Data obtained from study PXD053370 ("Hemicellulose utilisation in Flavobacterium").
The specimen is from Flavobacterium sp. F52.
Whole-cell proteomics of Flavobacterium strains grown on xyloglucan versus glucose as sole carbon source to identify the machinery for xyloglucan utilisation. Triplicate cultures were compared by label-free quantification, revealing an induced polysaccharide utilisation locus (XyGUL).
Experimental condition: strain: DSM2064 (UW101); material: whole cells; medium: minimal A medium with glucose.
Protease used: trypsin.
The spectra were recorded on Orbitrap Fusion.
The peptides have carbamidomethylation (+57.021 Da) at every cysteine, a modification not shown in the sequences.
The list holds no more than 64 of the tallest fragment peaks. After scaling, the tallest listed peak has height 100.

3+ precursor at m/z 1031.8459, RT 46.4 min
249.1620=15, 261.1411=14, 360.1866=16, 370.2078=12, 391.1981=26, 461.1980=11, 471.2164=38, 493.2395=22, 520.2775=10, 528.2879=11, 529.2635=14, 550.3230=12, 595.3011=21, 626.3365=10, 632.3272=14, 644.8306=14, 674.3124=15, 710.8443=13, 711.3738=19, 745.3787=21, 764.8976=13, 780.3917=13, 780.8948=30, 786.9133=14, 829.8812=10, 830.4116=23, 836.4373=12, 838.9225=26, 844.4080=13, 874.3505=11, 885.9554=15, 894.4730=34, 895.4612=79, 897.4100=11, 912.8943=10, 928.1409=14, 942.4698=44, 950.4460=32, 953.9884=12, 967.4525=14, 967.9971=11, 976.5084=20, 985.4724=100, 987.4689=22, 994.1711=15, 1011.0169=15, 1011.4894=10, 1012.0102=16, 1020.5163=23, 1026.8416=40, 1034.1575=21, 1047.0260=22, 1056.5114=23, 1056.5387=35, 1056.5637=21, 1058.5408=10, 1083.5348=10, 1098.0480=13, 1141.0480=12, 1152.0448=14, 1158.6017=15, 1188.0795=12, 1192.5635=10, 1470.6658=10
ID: GIDGQPQFVISYIAANLYSAPTTSNYFR
P(correct): 60%
Close rivals: none of these [40%]
Assignments: 370.2078 int IAAN; 391.1981 int NLY; 471.2164 b5; 493.2395 y8++; 942.4698 b9; 967.4525 y8-H2O; 985.4724 y8; 1011.4894 y18-NH3++; 1056.5114 y9